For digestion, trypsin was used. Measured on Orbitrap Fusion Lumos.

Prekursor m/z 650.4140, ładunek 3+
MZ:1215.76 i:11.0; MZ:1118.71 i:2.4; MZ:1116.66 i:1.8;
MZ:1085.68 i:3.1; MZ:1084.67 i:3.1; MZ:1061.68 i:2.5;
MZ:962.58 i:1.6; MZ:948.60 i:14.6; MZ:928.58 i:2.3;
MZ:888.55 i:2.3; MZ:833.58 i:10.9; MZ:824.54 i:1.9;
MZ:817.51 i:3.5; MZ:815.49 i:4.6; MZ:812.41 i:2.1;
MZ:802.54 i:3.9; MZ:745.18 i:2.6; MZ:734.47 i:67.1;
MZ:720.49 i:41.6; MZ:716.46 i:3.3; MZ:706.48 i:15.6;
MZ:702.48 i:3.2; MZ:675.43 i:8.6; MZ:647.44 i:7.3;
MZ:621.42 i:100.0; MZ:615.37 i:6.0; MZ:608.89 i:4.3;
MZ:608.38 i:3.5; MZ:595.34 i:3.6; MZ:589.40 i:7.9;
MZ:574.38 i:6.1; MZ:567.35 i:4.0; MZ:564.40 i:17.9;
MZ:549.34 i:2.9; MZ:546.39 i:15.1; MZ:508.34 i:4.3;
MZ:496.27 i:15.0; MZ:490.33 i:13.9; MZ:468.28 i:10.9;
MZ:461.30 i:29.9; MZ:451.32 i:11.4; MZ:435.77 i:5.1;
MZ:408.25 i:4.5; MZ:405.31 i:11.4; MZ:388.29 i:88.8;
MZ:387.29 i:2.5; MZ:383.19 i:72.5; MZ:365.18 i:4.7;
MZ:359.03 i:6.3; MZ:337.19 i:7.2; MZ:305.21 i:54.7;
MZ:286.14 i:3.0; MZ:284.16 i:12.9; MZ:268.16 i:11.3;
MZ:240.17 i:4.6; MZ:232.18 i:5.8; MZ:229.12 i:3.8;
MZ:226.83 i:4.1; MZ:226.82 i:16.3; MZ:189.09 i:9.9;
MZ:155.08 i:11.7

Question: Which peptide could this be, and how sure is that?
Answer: STLK[TMTpro]PGLDLVGK[TMTpro]I (0.99)

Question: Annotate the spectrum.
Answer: 189.09 b2, 268.16 internal PGL, 284.16 b3-18, 286.14 internal GLD, 305.21 whole tag, 383.19 internal PGLD, 435.77 b6-18(2+), 496.27 internal PGLDL, 546.39 y2-18, 564.40 y2, 589.40 internal VGK[TMTpro], 595.34 internal PGLDLV, 608.38 y9(2+), 608.89 y9(2+) 13C, 615.37 b9(2+), 621.42 y3, 647.44 internal TLK[TMTpro], 702.48 y4-18, 706.48 a4, 716.46 b4-18, 720.49 y4, 734.47 b4, 824.54 y10(2+), 833.58 y5, 888.55 b6, 948.60 y6, 1061.68 y7, 1116.66 b8, 1118.71 y8, 1215.76 y9

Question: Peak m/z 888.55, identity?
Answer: The peak at m/z 888.55 is the ion b6, which here means the first 6 residues (STLKPG), charge 1+.

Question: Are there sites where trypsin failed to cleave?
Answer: 1, after K12.